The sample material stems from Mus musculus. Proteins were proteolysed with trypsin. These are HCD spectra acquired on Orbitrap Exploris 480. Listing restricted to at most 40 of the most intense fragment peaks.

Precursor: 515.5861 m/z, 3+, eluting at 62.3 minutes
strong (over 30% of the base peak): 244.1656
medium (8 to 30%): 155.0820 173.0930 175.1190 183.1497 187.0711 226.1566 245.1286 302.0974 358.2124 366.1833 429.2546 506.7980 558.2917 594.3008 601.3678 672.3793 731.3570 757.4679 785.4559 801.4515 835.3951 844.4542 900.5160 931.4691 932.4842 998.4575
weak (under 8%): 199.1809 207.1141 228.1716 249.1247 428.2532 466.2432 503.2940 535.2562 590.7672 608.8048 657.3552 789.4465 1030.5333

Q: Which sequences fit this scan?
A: AAADADVSLHNFSAR
Assignment confidence: 99%

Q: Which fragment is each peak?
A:
| m/z | ion |
|---|---|
| 175.12 | y(1) |
| 302.10 | int. DAD |
| 366.18 | y(6)^2 |
| 466.24 | y(8)^2 |
| 594.30 | y(5) |
| 608.80 | y(11)^2 |
| 731.36 | y(6) |
| 844.45 | y(7) |
| 931.47 | y(8) |
| 1030.53 | y(9) |
Apparently also in the isolation window: KVEAPFIPK [z=2] - b(2) 228.17, y(2) 244.17, b(4) 428.25, y(5) 601.37, b(7) 785.46, y(7) 801.45, y(8) 900.52